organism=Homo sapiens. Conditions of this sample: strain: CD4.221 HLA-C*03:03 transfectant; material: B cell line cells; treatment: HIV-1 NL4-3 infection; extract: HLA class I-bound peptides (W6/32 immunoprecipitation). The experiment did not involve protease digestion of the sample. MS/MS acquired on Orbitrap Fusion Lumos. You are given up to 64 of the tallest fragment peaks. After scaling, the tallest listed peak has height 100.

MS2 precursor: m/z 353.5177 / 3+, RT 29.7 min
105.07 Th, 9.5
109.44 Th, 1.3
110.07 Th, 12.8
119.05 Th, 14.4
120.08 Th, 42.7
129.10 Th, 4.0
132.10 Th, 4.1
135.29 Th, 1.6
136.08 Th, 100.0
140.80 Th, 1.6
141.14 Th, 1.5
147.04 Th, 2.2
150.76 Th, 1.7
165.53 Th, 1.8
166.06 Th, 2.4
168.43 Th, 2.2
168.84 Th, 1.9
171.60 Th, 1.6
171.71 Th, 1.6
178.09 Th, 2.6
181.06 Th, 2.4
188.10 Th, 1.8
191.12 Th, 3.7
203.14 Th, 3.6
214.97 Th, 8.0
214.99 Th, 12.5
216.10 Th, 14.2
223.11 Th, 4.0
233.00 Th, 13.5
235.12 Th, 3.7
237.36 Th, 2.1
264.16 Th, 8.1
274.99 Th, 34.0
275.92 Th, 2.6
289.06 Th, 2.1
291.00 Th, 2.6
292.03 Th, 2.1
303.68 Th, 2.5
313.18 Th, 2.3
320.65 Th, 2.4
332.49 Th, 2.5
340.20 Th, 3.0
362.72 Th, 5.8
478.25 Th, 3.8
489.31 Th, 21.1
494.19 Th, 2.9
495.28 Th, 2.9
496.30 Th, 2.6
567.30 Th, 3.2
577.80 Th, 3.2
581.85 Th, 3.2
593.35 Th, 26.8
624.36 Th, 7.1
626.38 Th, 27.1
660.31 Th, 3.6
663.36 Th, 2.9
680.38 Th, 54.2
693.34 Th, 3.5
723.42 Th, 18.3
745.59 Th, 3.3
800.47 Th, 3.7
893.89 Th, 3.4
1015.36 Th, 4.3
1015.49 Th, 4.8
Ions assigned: {"immonium H": 110.07, "y1": 132.10, "immonium Y": 136.08, "y2": 203.14, "a2": 223.11, "y3": 340.20, "internal SPRH": 478.25, "y4": 496.30, "y5": 593.35, "y6": 680.38}
Putative peptide: YSQSPRHAL [almost certain]
Mods: none | Molecular formula: C46H71N15O14 | Calculated monoisotopic mass: 1057.5305 Da | Explained intensity: 39% | Bonds covered: 6 of 8 | Protein: USP6 N-terminal-like protein (USP6NL, Q92738) | Protein positions: 573-581 | Organism: Homo sapiens | Residues the ladder does not order: Y1-Q3